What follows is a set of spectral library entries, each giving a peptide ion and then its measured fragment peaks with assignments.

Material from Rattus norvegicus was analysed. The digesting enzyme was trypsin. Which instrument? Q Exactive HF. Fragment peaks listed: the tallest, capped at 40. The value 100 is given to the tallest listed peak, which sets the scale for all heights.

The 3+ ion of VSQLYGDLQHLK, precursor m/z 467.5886
peak(101.071, 29) = immonium Q
peak(105.066, 31)
peak(110.072, 14) = immonium H
peak(136.075, 89) = immonium Y
peak(147.113, 16) = y1
peak(157.133, 44)
peak(159.112, 41) = a2
peak(181.061, 14)
peak(185.128, 31)
peak(187.108, 20) = b2
peak(187.143, 25)
peak(197.127, 20)
peak(214.155, 17)
peak(215.138, 16)
peak(216.097, 100)
peak(226.117, 13)
peak(244.129, 19)
peak(249.159, 21)
peak(251.149, 16)
peak(260.196, 15) = y2
peak(268.165, 28)
peak(314.691, 15)
peak(329.180, 17) = internal SQL
peak(336.117, 12) = internal YGD
peak(339.201, 20)
peak(397.254, 34) = y3
peak(405.726, 13) = y7++
peak(416.296, 43)
peak(551.256, 13)
peak(628.376, 29)
peak(638.395, 24) = y5
peak(664.340, 15)
peak(714.319, 12)
peak(715.415, 28)
peak(810.445, 57) = y7
peak(816.453, 48)
peak(827.395, 14)
peak(929.541, 38)
peak(973.507, 53) = y8
peak(1086.599, 20) = y9
Certainty: 99%

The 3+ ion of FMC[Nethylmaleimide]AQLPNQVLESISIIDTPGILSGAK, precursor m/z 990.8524
peak(251.121, 16) = a2
peak(270.144, 13)
peak(275.170, 10) = y3
peak(279.116, 12) = b2
peak(312.155, 17)
peak(340.160, 29) = internal PNQ
peak(362.203, 26) = y4
peak(428.158, 19) = internal C[Nethylmaleimide]AQ
peak(439.229, 24) = internal PNQV
peak(454.230, 18)
peak(475.288, 28) = y5
peak(507.170, 13) = b3
peak(552.314, 28) = internal PNQVL
peak(629.284, 16)
peak(681.356, 32) = internal PNQVLE
peak(688.314, 11)
peak(706.265, 21) = b5
peak(733.348, 14)
peak(742.445, 100) = y8
peak(750.376, 19)
peak(768.381, 12)
peak(791.358, 11) = a6
peak(819.351, 57) = b6
peak(843.493, 67) = y9
peak(863.469, 13)
peak(940.504, 14) = y10-H2O
peak(950.492, 18)
peak(955.432, 10)
peak(958.518, 93) = y10
peak(973.442, 23)
peak(974.444, 25)
peak(1053.597, 12) = y11-H2O
peak(1071.604, 92) = y11
peak(1105.478, 24)
peak(1158.500, 19) = b9
peak(1184.686, 28) = y12
peak(1218.556, 13)
peak(1253.711, 11) = y13-H2O
peak(1257.574, 29) = b10
peak(1271.720, 72) = y13
Certainty: 99%